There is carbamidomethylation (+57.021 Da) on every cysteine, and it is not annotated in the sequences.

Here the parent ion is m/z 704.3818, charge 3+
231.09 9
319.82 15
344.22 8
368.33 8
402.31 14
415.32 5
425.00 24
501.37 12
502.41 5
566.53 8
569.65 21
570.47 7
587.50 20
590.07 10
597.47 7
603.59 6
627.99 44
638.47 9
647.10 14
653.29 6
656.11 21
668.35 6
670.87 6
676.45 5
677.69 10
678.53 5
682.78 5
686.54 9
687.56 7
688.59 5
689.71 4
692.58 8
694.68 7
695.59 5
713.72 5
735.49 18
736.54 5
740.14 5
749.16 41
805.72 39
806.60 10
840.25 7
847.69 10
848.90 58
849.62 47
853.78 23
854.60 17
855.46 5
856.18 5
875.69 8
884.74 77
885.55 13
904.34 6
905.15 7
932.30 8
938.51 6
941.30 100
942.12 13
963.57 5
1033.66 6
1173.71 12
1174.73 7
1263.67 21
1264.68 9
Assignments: 231.09 [b2], 319.82 [y6^2], 344.22 [b3], 368.33 [y7^2], 402.31 [y4], 415.32 [b4], 425.00 [y8^2], 501.37 [y5], 587.50 [y11^2], 590.07 [y17^3], 627.99 [y18^3], 638.47 [y6], 647.10 [y12-H2O^2], 656.11 [y12^2], 668.35 [b7-H2O], 686.54 [b7], 713.72 [y13^2], 735.49 [y7], 736.54 [y7+i], 749.16 [y14^2], 805.72 [y15^2], 848.90 [y16^2], 875.69 [y17-H2O^2], 884.74 [y17^2], 938.51 [b9], 941.30 [y18^2], 963.57 [y9], 1173.71 [y11], 1174.73 [y11+i], 1263.67 [b12], 1264.68 [b12+i]
Suggested sequence: TELASLADHPIDLPHVIGGR, 0.99
Modified residues: none | Calculated monoisotopic mass: 2110.1171 Da | Explained intensity: 68% | Bond coverage: 14 of 19 | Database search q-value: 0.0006 | From protein: L-glutamate gamma-semialdehyde dehydrogenase (rocA1, A0A2I7W5T5) | Protein positions: 34-53 | Species: Mycobacterium tuberculosis | Precursor neutral mass: 2110.124 Da | Order not fixed by the main ion series: T1-E2, P10-I11, I17-R20

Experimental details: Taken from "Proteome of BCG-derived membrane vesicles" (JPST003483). The sample is from Mycobacterium tuberculosis variant bovis BCG. Sample details: strain: BCG; material: membrane vesicles; extract: SDS-PAGE in-gel tryptic digest. Digestion enzyme: trypsin. Instrument: LTQ Orbitrap Velos Pro. Fragment tolerance: 0.5 m/z.